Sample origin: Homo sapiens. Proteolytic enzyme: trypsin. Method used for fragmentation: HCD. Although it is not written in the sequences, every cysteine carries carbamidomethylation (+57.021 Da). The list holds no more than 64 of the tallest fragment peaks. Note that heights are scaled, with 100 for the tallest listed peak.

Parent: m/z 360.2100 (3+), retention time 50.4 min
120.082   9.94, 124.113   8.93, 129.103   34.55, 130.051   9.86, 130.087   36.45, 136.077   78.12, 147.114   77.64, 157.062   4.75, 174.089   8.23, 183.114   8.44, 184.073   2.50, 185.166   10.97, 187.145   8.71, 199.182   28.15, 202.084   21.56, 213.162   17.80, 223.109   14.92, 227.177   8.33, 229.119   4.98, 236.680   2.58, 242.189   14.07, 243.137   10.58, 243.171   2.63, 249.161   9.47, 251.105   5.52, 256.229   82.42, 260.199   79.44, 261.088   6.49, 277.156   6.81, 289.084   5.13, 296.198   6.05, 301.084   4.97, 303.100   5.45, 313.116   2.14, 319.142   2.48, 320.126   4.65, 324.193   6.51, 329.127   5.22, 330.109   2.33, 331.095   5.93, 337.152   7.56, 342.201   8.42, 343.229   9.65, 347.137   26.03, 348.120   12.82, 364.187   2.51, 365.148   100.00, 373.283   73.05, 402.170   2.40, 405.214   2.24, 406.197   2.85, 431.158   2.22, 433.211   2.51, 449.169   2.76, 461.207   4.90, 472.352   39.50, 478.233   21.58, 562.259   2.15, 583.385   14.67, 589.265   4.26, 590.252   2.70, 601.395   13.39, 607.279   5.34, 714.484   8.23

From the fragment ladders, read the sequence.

The precursor at m/z 360.2100, charge 3+, has a neutral mass of 1077.608 Da.

y ladder from the C-terminus, baseline water + proton = 19.018:
y1 147.114: +128.096 = K
y2 260.199: +113.085 = L/I
y3 373.283: +113.084 = L/I
y4 472.352: +99.069 = V
y5 601.395: +129.043 = E
y6 714.484: +113.089 = L/I
Gap between the last y ion and the whole peptide (MH+): 364.13 = residues left unassigned

Here is the b series, read from the N-terminus and starting from a proton (1.007):
b2 202.084: +201.077 = a gap consistent with N + S
b3 365.148: +163.064 = Y
b4 478.233: +113.085 = L/I
b5 607.279: +129.046 = E

Reading, N- to C-terminus: [201.077]YLEVLLK (unresolved stretches are given as masses). Any L could be I.

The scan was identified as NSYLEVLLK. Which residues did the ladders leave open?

The gap of 201.077 is NS, calculated 201.075.
Total: 1077.607 Da calculated, 1077.608 Da from the precursor.

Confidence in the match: firm
Fragment ions:
129.103	y1-H2O
130.087	y1-NH3
136.077	imm. Y
147.114	y1
174.089	a2
184.073	b2-H2O
185.166	int VL-CO
187.145	y3^2+
199.182	int LL-CO
202.084	b2
213.162	int VL
223.109	int SY-CO
227.177	int LL
229.119	int EV
236.680	y4^2+
242.189	y2-H2O
243.137	int LE
243.171	y2-NH3
249.161	int YL-CO
251.105	int SY
260.199	y2
277.156	int YL
337.152	a3
347.137	b3-H2O
348.120	b3-NH3
364.187	int SYL
365.148	b3
373.283	y3
406.197	int YLE
461.207	b4-NH3
472.352	y4
478.233	b4
583.385	y5-H2O
589.265	b5-H2O
590.252	b5-NH3
601.395	y5
607.279	b5
714.484	y6